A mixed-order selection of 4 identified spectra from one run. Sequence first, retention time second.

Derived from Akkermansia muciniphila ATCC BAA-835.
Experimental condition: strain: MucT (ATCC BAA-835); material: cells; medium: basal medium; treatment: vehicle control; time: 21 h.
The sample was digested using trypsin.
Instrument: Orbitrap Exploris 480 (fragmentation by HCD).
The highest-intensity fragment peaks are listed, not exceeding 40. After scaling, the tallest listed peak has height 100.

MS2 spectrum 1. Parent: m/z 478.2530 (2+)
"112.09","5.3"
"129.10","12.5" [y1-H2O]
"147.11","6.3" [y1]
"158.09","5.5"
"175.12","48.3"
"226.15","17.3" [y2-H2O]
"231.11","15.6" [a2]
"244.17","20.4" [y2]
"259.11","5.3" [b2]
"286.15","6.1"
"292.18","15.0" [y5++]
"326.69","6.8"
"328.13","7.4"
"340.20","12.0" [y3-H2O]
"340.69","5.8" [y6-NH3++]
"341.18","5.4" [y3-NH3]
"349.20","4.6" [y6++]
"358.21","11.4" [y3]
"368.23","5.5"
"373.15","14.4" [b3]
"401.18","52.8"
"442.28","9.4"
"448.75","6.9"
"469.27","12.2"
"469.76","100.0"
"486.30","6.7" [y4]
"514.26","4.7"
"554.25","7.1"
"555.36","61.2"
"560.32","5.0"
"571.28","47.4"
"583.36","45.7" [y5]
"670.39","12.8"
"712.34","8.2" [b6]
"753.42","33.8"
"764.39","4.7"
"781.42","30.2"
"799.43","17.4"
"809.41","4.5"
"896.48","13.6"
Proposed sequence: [Gln->pyro-Glu]-QFNPKNPK
Probability correct: 0.99
Further peaks fit a co-eluting peptide: REDLGPIR (2+, m/z 478.27): y1 = 175.12 | b2 = 286.15 | b3 = 401.18 | y4 = 442.28 | b4 = 514.26 | y5 = 555.36 | b5 = 571.28 | y6 = 670.39 | b7 = 781.42 | y7 = 799.43
tR = 12.8 min

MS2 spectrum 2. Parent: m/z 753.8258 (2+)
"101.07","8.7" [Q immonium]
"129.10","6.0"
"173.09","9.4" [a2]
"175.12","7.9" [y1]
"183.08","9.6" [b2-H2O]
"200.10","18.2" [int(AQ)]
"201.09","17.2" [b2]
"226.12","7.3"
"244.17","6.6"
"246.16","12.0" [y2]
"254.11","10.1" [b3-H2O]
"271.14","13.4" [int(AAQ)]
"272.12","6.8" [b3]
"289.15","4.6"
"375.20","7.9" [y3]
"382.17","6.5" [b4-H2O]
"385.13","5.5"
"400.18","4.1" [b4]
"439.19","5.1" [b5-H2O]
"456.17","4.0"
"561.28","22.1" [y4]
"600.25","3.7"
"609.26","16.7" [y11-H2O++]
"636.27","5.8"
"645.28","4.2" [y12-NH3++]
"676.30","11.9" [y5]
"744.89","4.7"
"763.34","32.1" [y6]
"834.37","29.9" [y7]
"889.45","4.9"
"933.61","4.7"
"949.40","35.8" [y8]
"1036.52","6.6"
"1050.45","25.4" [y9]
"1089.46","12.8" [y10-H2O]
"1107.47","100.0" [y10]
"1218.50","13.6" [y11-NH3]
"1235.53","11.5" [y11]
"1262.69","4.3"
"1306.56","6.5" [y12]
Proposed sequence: EAAQGTDASDWEAR
Probability correct: 0.99
tR = 17.3 min

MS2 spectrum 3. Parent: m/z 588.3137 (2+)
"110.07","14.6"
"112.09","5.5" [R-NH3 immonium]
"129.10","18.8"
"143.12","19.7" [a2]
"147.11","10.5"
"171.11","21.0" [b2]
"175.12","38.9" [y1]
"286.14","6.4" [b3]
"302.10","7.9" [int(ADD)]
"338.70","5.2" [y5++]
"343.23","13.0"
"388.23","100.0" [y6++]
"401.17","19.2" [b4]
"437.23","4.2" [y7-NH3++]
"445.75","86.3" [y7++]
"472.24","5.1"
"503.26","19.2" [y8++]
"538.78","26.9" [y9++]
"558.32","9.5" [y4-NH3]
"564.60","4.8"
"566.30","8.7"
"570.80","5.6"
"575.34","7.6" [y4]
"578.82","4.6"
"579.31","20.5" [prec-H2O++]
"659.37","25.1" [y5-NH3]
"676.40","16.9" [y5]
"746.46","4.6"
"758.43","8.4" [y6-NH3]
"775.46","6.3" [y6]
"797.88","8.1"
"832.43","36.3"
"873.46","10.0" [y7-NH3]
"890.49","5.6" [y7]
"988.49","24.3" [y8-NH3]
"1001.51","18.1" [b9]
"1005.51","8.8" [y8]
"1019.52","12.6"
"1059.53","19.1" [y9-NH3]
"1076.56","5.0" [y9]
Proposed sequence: VADDVTMIRR
Probability correct: 0.99
tR = 15.2 min

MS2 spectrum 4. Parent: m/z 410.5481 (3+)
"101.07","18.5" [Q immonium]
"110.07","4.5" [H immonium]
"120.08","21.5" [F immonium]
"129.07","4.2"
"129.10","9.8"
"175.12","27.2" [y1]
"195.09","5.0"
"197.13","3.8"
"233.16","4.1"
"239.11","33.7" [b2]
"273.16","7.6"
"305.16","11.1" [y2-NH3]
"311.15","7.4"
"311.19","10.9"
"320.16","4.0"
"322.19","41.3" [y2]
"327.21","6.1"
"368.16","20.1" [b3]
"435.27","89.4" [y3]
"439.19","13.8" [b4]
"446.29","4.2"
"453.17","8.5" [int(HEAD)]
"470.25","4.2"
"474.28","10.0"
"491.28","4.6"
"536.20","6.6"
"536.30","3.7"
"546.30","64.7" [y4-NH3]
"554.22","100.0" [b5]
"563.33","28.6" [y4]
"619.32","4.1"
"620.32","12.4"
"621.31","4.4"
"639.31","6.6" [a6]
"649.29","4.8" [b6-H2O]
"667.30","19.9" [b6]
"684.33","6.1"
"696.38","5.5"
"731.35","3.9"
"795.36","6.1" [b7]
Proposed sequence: THEADLQLFR
Probability correct: 0.99
tR = 24.5 min